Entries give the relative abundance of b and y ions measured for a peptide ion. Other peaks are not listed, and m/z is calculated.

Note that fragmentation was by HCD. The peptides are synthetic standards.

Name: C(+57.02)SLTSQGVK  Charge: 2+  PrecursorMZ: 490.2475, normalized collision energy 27
147.113 / 16.5 = y(1)
246.181 / 3.2 = y(2)
248.070 / 47.0 = b(2)
303.203 / 12.2 = y(3)
310.174 / 2.9 = y(6)++
361.154 / 15.8 = b(3)
366.716 / 1.6 = y(7)++
431.261 / 6.7 = y(4)
462.202 / 6.3 = b(4)
518.293 / 35.9 = y(5)
619.341 / 100.0 = y(6)
732.425 / 97.9 = y(7)
734.314 / 1.8 = b(7)
819.457 / 38.4 = y(8)

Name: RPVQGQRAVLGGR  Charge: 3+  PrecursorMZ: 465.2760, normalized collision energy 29
175.119 / 12.1 = y(1)
241.148 / 1.4 = b(4)++
254.161 / 1.8 = b(2)
289.162 / 10.0 = y(3)
353.230 / 4.8 = b(3)
364.730 / 2.4 = y(7)++
402.246 / 19.2 = y(4)
411.738 / 17.4 = b(7)++
447.257 / 4.4 = b(8)++
457.270 / 3.0 = y(9)++
481.288 / 5.3 = b(4)
496.791 / 5.4 = b(9)++
501.314 / 12.7 = y(5)
521.299 / 7.4 = y(10)++
553.333 / 10.3 = b(10)++
570.833 / 2.7 = y(11)++
572.352 / 16.9 = y(6)
581.844 / 9.4 = b(11)++
610.355 / 22.8 = b(12)++
619.360 / 100.0 = y(12)++
666.368 / 5.4 = b(6)

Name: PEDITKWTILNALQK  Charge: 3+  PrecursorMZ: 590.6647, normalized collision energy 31
147.113 / 77.0 = y(1)
227.103 / 77.3 = b(2)
230.150 / 20.2 = y(4)++
275.171 / 40.2 = y(2)
287.171 / 12.5 = y(5)++
342.130 / 61.9 = b(3)
388.255 / 15.0 = y(3)
435.721 / 20.9 = b(7)++
455.214 / 38.1 = b(4)
486.245 / 19.0 = b(8)++
542.787 / 14.9 = b(9)++
556.261 / 9.3 = b(5)
573.336 / 77.9 = y(5)
599.329 / 14.5 = b(10)++
607.866 / 15.0 = y(10)++
656.351 / 21.4 = b(11)++
658.390 / 16.8 = y(11)++
684.356 / 27.6 = b(6)
686.420 / 100.0 = y(6)
691.869 / 19.7 = b(12)++
772.446 / 60.8 = y(13)++
799.504 / 44.3 = y(7)
836.967 / 34.9 = y(14)++
870.436 / 12.4 = b(7)
1086.631 / 29.2 = y(9)

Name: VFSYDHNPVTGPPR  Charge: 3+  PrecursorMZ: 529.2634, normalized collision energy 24
175.119 / 0.4 = y(1)
185.116 / 1.3 = y(3)++
213.627 / 0.6 = y(4)++
247.144 / 20.2 = b(2)
264.150 / 3.2 = y(5)++
272.172 / 0.7 = y(2)
334.176 / 2.3 = b(3)
362.211 / 4.6 = y(7)++
369.224 / 5.3 = y(3)
419.233 / 0.5 = y(8)++
426.246 / 12.5 = y(4)
432.188 / 4.0 = b(7)++
480.714 / 6.4 = b(8)++
487.762 / 2.9 = y(9)++
527.294 / 61.0 = y(5)
530.248 / 2.3 = b(9)++
545.275 / 3.0 = y(10)++
580.772 / 1.7 = b(10)++
609.283 / 0.3 = b(11)++
626.362 / 1.3 = y(6)
626.807 / 6.0 = y(11)++
670.323 / 100.0 = y(12)++
723.415 / 11.1 = y(7)
743.857 / 24.1 = y(13)++
749.325 / 0.6 = b(6)
837.458 / 2.1 = y(8)
863.368 / 8.0 = b(7)
960.421 / 0.9 = b(8)
974.517 / 0.3 = y(9)
1059.489 / 1.0 = b(9)
1089.544 / 0.3 = y(10)
1160.537 / 0.1 = b(10)

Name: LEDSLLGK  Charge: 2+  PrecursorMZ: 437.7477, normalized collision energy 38
147.113 / 60.5 = y(1)
204.134 / 100.0 = y(2)
243.134 / 24.1 = b(2)
317.218 / 68.4 = y(3)
430.302 / 9.4 = y(4)
445.193 / 11.5 = b(4)
517.334 / 22.8 = y(5)
632.361 / 42.7 = y(6)
761.404 / 40.2 = y(7)

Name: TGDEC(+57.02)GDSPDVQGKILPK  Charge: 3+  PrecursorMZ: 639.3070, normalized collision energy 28
147.113 / 9.2 = y(1)
159.076 / 31.1 = b(2)
244.166 / 77.6 = y(2)
274.103 / 57.8 = b(3)
328.229 / 1.9 = y(6)++
357.250 / 13.3 = y(3)
392.258 / 3.7 = y(7)++
403.146 / 25.5 = b(4)
441.792 / 15.2 = y(8)++
470.334 / 4.5 = y(4)
547.832 / 39.2 = y(10)++
563.177 / 10.2 = b(5)
591.348 / 42.3 = y(11)++
598.429 / 2.9 = y(5)
620.198 / 1.7 = b(6)
648.862 / 14.8 = y(12)++
655.450 / 26.6 = y(6)
677.372 / 99.1 = y(13)++
735.225 / 7.7 = b(7)
757.388 / 100.0 = y(14)++
780.336 / 6.3 = b(15)++
783.509 / 20.9 = y(7)
821.909 / 28.0 = y(15)++
822.257 / 9.2 = b(8)
836.878 / 4.4 = b(16)++
879.422 / 30.1 = y(16)++
882.577 / 7.8 = y(8)
907.933 / 23.2 = y(17)++
997.604 / 5.0 = y(9)
1034.337 / 14.2 = b(10)
1094.657 / 16.8 = y(10)
1133.405 / 2.5 = b(11)
1181.689 / 5.0 = y(11)
1353.737 / 2.8 = y(13)

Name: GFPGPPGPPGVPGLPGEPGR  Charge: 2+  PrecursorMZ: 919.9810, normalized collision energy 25
175.119 / 0.4 = y(1)
205.097 / 0.4 = b(2)
232.140 / 0.1 = y(2)
302.150 / 0.6 = b(3)
329.193 / 7.1 = y(3)
359.171 / 1.1 = b(4)
456.224 / 2.5 = b(5)
458.236 / 0.2 = y(4)
515.257 / 0.4 = y(5)
553.277 / 0.7 = b(6)
610.298 / 3.0 = b(7)
612.310 / 11.8 = y(6)
615.336 / 2.1 = y(13)++
692.373 / 0.9 = y(15)++
707.351 / 0.7 = b(8)
725.394 / 0.5 = y(7)
740.899 / 41.8 = y(16)++
769.410 / 3.2 = y(17)++
782.416 / 0.3 = y(8)
804.404 / 0.1 = b(9)
817.936 / 100.0 = y(18)++
861.425 / 0.4 = b(10)
879.468 / 15.1 = y(9)
891.470 / 1.3 = y(19)++
960.494 / 6.6 = b(11)
978.537 / 0.3 = y(10)
1035.558 / 0.5 = y(11)
1057.547 / 0.1 = b(12)
1114.568 / 0.3 = b(13)
1132.611 / 1.5 = y(12)
1227.652 / 4.6 = b(14)
1229.664 / 4.8 = y(13)
1286.685 / 1.3 = y(14)
1324.705 / 0.1 = b(15)
1383.738 / 4.8 = y(15)
1480.791 / 1.0 = y(16)
1510.769 / 1.7 = b(17)
1537.812 / 1.8 = y(17)
1634.865 / 0.2 = y(18)
1664.843 / 0.1 = b(19)

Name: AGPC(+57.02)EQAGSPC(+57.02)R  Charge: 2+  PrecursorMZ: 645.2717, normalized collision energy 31
175.119 / 14.1 = y(1)
432.202 / 33.1 = y(3)
515.192 / 8.1 = b(5)
519.234 / 6.7 = y(4)
576.256 / 63.0 = y(5)
581.242 / 100.0 = y(10)++
609.753 / 11.4 = y(11)++
647.293 / 70.8 = y(6)
775.352 / 40.3 = y(7)
904.394 / 52.4 = y(8)
1064.425 / 23.6 = y(9)

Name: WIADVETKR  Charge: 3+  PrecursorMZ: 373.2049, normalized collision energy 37
175.119 / 86.5 = y(1)
202.634 / 8.9 = y(3)++
267.156 / 2.5 = y(4)++
303.214 / 22.1 = y(2)
316.690 / 12.2 = y(5)++
374.203 / 7.3 = y(6)++
404.262 / 79.8 = y(3)
409.722 / 4.6 = y(7)++
486.235 / 1.0 = b(4)
533.304 / 100.0 = y(4)
632.373 / 56.8 = y(5)
747.400 / 44.6 = y(6)
818.437 / 35.6 = y(7)

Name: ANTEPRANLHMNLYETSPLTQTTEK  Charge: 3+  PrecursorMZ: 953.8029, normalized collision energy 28
147.113 / 8.7 = y(1)
186.087 / 9.0 = b(2)
276.155 / 8.2 = y(2)
377.203 / 6.3 = y(3)
478.251 / 10.2 = y(4)
552.781 / 54.8 = b(10)++
553.290 / 22.7 = y(10)++
606.309 / 6.7 = y(5)
618.301 / 21.9 = b(11)++
675.323 / 100.0 = b(12)++
707.357 / 10.9 = y(6)
731.865 / 68.4 = b(13)++
813.396 / 28.3 = b(14)++
854.411 / 6.4 = b(8)
877.918 / 33.6 = b(15)++
878.427 / 39.9 = y(15)++
917.494 / 49.2 = y(8)
967.496 / 39.3 = b(9)
971.957 / 16.2 = b(17)++
1004.526 / 26.2 = y(9)
1077.026 / 6.4 = b(19)++
1104.554 / 20.7 = b(10)
1105.573 / 46.4 = y(10)
1222.616 / 7.0 = y(21)++
1234.616 / 34.0 = y(11)
1235.595 / 21.5 = b(11)
1397.679 / 35.2 = y(12)
1510.764 / 8.6 = y(13)
1755.847 / 9.9 = y(15)